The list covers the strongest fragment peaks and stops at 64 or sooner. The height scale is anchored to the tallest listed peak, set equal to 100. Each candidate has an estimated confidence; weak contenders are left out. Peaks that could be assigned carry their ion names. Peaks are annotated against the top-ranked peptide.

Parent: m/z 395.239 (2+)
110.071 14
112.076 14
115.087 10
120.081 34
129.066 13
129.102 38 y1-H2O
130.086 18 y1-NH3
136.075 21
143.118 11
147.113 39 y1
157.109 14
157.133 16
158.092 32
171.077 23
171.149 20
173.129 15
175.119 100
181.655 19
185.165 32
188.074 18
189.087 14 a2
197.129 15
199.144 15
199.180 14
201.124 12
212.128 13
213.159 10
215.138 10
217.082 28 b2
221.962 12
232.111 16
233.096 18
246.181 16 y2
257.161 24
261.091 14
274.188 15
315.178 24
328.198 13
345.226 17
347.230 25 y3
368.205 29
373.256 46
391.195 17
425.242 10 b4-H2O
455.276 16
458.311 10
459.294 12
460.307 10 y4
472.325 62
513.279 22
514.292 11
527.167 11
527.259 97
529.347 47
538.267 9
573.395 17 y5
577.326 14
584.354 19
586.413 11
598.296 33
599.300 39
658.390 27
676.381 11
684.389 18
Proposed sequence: TDLITVK (highly likely)
Mods: none
Elemental formula: C35H64N8O12
Monoisotopic mass: 788.4644 Da
Intensity explained: 15%
Precursor neutral mass: 788.463 Da

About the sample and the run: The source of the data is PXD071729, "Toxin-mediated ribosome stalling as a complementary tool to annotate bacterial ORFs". Species of origin: Mycobacterium tuberculosis H37Rv. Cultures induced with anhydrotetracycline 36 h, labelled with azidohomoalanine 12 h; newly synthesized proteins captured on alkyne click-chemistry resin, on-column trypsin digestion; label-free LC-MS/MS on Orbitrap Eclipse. Proteolytic enzyme: trypsin. The spectra were recorded on Orbitrap Eclipse.